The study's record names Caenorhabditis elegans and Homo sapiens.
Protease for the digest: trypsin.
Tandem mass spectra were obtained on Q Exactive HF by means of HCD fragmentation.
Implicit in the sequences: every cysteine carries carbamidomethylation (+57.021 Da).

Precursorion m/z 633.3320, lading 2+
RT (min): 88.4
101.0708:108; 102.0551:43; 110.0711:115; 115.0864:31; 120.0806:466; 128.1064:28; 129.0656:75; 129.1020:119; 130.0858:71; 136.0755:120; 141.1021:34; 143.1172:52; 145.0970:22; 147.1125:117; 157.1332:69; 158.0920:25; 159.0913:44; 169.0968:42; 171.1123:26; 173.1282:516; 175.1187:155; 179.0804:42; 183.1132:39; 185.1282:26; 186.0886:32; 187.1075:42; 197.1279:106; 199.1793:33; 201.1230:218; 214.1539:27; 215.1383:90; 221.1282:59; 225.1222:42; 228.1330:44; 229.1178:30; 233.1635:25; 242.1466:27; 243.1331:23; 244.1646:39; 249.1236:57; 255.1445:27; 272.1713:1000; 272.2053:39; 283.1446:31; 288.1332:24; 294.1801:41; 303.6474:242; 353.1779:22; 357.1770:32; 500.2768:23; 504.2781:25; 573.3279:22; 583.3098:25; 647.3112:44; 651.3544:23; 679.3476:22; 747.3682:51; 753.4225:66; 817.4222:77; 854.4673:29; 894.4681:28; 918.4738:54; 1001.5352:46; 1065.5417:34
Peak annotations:
| m/z | ion |
|---|---|
| 175.1187 | y1 |
| 272.1713 | y2 |
| 500.2768 | y4 |
| 647.3112 | y5 |
| 817.4222 | y7 |
| 918.4738 | y8 |
| 1065.5417 | y9 |
| 201.1230 | b2 |
| 158.0920 | y1-17 |
| 255.1445 | y2-17 |
| 753.4225 | y7-64 |
| 854.4673 | y8-64 |
| 1001.5352 | y9-64 |
| 183.1132 | b2-18 |
| 173.1282 | a2 |
| 143.1172 | int GL-28 |
| 171.1123 | int GL |
| 221.1282 | int FT-28 |
| 229.1178 | int ID |
| 249.1236 | int FT |
| 120.0806 | immonium F |
Proposed peptide: SIFTGLM(+15.99)IDPR
Probability: 99%
Mods: oxidation on M7 | Chemical formula: C56H92N14O17S | Theoretical neutral mass: 1264.6486 Da | Precursor mass error: +0.7 ppm | Explained intensity: 57% | Protein match: WD repeat-containing protein 75 (WDR75, Q8IWA0) | Position in protein: 335-345 | Precursor neutral mass: 1264.649 Da